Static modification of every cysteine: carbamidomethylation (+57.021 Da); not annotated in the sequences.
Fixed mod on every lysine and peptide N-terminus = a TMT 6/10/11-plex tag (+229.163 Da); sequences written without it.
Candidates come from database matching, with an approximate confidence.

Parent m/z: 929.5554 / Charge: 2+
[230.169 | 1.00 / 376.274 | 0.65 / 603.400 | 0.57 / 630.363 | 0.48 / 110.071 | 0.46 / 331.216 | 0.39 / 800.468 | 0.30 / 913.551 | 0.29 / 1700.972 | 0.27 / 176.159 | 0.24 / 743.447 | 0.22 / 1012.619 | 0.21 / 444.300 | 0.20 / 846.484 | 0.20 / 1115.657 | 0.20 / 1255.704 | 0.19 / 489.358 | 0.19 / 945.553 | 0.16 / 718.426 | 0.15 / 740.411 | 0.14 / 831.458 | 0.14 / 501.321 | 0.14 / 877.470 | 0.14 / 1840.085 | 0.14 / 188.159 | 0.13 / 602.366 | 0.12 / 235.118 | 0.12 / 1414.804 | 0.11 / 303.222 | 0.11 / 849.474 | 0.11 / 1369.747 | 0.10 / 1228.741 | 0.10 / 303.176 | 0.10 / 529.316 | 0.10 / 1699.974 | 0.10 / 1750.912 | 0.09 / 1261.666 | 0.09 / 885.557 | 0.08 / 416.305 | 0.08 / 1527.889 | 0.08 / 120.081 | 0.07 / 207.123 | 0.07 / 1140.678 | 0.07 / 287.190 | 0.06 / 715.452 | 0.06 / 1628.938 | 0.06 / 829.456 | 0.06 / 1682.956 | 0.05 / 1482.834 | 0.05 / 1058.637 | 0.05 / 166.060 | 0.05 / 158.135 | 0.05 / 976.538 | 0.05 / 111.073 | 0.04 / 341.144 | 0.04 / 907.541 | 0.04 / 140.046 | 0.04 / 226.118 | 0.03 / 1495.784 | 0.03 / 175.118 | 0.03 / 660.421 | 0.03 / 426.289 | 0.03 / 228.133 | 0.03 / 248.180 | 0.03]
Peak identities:
mz,ion
228.133,int. VQ
230.169,cleaved tag
303.222,a1
331.216,b1
376.274,y1
416.305,a2
426.289,b2-H2O
444.300,b2
489.358,y2
501.321,b3
602.366,a4
603.400,y3
630.363,b4
715.452,a5
718.426,y4
743.447,b5
800.468,b6
829.456,y5-NH3
846.484,y5
885.557,a7
913.551,b7
945.553,y6
1012.619,b8
1058.637,y7
1115.657,y8
1140.678,b9
1228.741,y9
1255.704,b10
1369.747,b11
1414.804,y11
1482.834,b12
1527.889,y12
Candidate peptides:
#1 TLGELGLVQDNIK	almost certain
Calculated monoisotopic mass: 1857.0977 Da
Mass error: -0.8 ppm
Share of listed intensity explained: 68%
Cleavages seen: 12 of 12
Residues whose order the peaks leave open: none

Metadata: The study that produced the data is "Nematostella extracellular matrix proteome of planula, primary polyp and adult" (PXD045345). The sample originates from Nematostella vectensis. Sample details: material: decellularized mesoglea (extracellular matrix). Proteins were proteolysed with trypsin. Run on Q Exactive.